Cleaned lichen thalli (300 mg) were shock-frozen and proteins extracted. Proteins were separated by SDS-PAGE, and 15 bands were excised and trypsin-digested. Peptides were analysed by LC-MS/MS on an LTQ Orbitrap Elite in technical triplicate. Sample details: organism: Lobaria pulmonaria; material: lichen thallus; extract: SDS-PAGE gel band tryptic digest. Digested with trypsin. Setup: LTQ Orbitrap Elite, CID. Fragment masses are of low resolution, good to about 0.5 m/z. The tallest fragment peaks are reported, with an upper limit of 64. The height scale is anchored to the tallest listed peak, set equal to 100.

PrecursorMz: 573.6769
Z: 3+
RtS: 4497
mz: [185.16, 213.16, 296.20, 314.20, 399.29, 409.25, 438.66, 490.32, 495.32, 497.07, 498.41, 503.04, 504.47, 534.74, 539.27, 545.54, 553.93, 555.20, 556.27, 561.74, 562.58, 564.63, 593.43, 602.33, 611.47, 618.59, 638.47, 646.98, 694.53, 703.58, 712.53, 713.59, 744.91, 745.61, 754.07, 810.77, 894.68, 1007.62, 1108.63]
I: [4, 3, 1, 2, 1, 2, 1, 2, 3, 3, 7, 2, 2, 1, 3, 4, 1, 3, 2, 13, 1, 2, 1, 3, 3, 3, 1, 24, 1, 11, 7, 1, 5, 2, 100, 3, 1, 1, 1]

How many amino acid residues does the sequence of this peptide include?
16 amino acid residues.

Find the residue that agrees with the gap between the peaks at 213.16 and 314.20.
The interval measures 101.04 and matches threonine (T), residue mass 101.05.

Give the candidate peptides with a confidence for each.
- VITLGGDHTITLPLLR, probability 99%

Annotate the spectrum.
y4 498.41, y5 611.47, y6 712.53, y11^2 618.59, y12^2 646.98, y13^2 703.58, y14^2 754.07, y15^2 810.77, b2 213.16, b3 314.20, b10 1007.62, b11 1108.63, y14-H2O^2 744.91, b10-H2O^2 495.32, b12-H2O^2 602.33, a2 185.16, y6 M+1 713.59

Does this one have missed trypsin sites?
None.

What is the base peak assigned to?
You are looking at y14^2 at m/z 754.07, which corresponds to the last 14 residues (TLGGDHTITLPLLR), charge 2+.

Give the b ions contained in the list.
b2, b3, b10 and b11.